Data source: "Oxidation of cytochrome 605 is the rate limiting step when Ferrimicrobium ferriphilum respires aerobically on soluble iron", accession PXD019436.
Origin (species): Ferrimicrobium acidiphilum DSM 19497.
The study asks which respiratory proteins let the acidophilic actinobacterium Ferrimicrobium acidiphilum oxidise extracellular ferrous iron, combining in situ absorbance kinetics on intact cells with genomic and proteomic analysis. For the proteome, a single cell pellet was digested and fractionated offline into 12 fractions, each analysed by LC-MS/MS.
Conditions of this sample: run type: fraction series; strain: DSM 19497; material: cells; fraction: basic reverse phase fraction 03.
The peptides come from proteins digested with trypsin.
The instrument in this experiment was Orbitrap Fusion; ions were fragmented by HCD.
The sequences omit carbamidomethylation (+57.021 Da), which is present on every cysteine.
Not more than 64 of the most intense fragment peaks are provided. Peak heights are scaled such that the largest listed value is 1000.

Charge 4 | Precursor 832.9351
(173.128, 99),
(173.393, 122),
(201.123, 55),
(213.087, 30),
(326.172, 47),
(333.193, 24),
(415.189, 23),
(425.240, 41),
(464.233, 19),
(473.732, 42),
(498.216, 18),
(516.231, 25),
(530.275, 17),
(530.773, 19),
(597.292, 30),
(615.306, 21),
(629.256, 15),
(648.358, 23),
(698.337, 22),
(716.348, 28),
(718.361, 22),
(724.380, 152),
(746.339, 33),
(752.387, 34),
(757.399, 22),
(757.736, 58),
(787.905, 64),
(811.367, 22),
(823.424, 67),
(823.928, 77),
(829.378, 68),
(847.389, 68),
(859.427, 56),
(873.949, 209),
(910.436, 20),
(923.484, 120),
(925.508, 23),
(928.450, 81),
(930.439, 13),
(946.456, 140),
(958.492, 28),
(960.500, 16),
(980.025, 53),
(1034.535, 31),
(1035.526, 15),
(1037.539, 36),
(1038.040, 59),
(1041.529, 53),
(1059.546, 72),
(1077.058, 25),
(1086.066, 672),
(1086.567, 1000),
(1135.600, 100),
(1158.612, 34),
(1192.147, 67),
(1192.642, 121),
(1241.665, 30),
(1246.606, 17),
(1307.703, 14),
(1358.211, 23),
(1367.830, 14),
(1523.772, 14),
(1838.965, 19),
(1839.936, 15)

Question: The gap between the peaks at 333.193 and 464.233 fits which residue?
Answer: A residue mass of 131.040, that of methionine (M), matches the observed gap of 131.040.

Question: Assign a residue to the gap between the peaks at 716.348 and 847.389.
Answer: The spacing of 131.041 matches methionine (M), whose residue mass is 131.040.

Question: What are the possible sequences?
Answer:
1. SIADEVTMVIVPDLVTAATRPDGTIDLAMWK (99%)

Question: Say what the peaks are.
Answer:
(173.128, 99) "a2",
(173.393, 122) "n/a",
(201.123, 55) "b2",
(213.087, 30) "int(PD)",
(326.172, 47) "int(PDL)",
(333.193, 24) "y2",
(415.189, 23) "n/a",
(425.240, 41) "int(IVPD)",
(464.233, 19) "y3",
(473.732, 42) "n/a",
(498.216, 18) "b5-H2O",
(516.231, 25) "b5",
(530.275, 17) "n/a",
(530.773, 19) "n/a",
(597.292, 30) "b6-H2O",
(615.306, 21) "b6",
(629.256, 15) "n/a",
(648.358, 23) "y5",
(698.337, 22) "b7-H2O",
(716.348, 28) "b7",
(718.361, 22) "n/a",
(724.380, 152) "y20^3+",
(746.339, 33) "n/a",
(752.387, 34) "y13^2+",
(757.399, 22) "y21^3+",
(757.736, 58) "y21^3+ M+1",
(787.905, 64) "y14^2+",
(811.367, 22) "n/a",
(823.424, 67) "y15^2+",
(823.928, 77) "y15^2+ M+1",
(829.378, 68) "b8-H2O",
(847.389, 68) "b8",
(859.427, 56) "n/a",
(873.949, 209) "y16^2+",
(910.436, 20) "n/a",
(923.484, 120) "y17^2+",
(925.508, 23) "n/a",
(928.450, 81) "b9-H2O",
(930.439, 13) "n/a",
(946.456, 140) "b9",
(958.492, 28) "n/a",
(960.500, 16) "n/a",
(980.025, 53) "y18^2+",
(1034.535, 31) "y9",
(1035.526, 15) "n/a",
(1037.539, 36) "y19^2+",
(1038.040, 59) "y19^2+ M+1",
(1041.529, 53) "b10-H2O",
(1059.546, 72) "b10",
(1077.058, 25) "y20-H2O^2+",
(1086.066, 672) "y20^2+",
(1086.567, 1000) "y20^2+ M+1",
(1135.600, 100) "y21^2+",
(1158.612, 34) "b11",
(1192.147, 67) "y22^2+",
(1192.642, 121) "y22^2+ M+1",
(1241.665, 30) "y23^2+",
(1246.606, 17) "n/a",
(1307.703, 14) "n/a",
(1358.211, 23) "n/a",
(1367.830, 14) "n/a",
(1523.772, 14) "n/a",
(1838.965, 19) "n/a",
(1839.936, 15) "n/a"

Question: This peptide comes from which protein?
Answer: Phage tail sheath protein (FEAC_28460, A0A0D8FR14), residues 238 to 268.

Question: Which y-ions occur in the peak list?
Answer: y2, y3, y5, y9, y13, y14, y15, y16, y17, y18, y19, y20, y21, y22 and y23.

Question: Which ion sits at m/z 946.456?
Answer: Peak at m/z 946.456, assigned b9: the first 9 residues (SIADEVTMV), charge 1+.

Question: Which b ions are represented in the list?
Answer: b2, b5, b6, b7, b8, b9, b10 and b11.